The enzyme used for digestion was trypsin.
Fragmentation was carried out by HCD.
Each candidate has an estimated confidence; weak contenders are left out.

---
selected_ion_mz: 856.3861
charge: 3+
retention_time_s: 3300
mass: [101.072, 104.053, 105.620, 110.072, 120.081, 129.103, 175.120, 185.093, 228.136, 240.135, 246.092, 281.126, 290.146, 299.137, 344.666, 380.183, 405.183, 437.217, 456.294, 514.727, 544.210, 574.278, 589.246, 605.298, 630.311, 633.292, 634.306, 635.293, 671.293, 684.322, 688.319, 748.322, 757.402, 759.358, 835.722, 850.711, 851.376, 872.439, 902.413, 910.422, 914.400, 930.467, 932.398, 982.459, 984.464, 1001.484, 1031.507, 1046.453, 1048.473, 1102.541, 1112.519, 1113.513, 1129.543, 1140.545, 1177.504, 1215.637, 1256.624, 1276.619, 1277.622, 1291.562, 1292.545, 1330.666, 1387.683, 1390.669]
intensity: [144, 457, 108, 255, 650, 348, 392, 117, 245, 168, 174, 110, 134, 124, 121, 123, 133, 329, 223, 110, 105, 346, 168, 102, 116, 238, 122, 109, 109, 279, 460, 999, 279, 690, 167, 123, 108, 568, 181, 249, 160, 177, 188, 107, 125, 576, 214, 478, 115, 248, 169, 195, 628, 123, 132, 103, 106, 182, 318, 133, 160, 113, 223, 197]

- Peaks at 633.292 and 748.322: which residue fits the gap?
  The distance between the peaks is 115.030, which fits the residue mass of aspartate (D), 115.027.

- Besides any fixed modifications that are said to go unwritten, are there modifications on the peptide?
  Yes, list oxidation on M3.

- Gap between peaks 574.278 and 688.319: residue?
  Taking the difference yields 114.041, in agreement with asparagine (N), residue mass 114.043.

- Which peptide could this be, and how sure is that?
  KEM[Oxidation]EVDPSNMNFQELANHFDR [0.99]

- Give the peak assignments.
  101.072: immonium Q; 104.053: immonium M; 110.072: immonium H; 120.081: immonium F; 175.120: y1; 185.093: PS internal; 240.135: b2-H2O; 246.092: NM internal; 281.126: PSN-H2O internal; 290.146: y2; 299.137: PSN internal; 344.666: y5++; 380.183: y6++; 405.183: b3; 437.217: y3; 514.727: b9-H2O++; 574.278: y4; 589.246: b10++; 605.298: a5; 633.292: b5; 671.293: y5-NH3; 684.322: b6-CH4SO; 688.319: y5; 748.322: b6; 759.358: y6; 850.711: parent-NH3+++; 872.439: y7; 910.422: y15++; 914.400: b8-H2O; 932.398: b8; 982.459: b9-CH4SO; 984.464: y8-NH3; 1001.484: y8; 1046.453: b9; 1112.519: y9-NH3; 1113.513: y9-NH3 13C; 1129.543: y9; 1177.504: b10; 1276.619: y10; 1390.669: y11

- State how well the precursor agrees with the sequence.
  The error is +5.8 ppm relative to the theoretical m/z of 856.3812.